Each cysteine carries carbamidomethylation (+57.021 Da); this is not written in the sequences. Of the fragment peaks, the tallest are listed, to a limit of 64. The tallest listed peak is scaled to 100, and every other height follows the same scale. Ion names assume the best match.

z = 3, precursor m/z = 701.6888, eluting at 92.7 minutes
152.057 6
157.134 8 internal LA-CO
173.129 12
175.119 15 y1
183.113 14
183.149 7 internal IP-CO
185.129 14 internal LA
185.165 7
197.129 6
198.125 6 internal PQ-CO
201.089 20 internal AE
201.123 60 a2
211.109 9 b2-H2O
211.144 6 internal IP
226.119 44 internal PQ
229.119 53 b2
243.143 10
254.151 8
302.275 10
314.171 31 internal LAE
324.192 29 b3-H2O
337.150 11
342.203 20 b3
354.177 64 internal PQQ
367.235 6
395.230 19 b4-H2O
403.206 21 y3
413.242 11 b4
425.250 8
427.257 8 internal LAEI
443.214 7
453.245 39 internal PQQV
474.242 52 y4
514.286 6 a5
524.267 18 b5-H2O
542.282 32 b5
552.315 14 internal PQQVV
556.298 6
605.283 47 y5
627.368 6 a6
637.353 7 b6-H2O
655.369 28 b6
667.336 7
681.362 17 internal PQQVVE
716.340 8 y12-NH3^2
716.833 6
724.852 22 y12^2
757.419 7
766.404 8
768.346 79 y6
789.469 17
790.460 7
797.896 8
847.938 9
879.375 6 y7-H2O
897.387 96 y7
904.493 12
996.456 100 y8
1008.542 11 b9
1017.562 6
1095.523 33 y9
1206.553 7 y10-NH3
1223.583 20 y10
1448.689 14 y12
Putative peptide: EVLAEIPQQVVEYMANNR, 99%
PTMs: none; Mass error: -1.0 ppm; Backbone bonds with an ion: 14 of 17; Source protein: C2 domain-containing protein (Esi_0085_0013, D7G7Q5); Residues: 540-557; Organism: Ectocarpus siliculosus; Neutral mass: 2102.045 Da

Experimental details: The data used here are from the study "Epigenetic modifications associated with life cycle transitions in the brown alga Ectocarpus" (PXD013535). The sample was prepared from Ectocarpus siliculosus. Sample details: strain: Ec32; material: histones from isolated nuclei; extract: acid-extracted histones, SDS-PAGE gel band, protease digest. Enzymatic digestion was performed using trypsin. MS instrument: Q Exactive HF-X | fragmentation: HCD.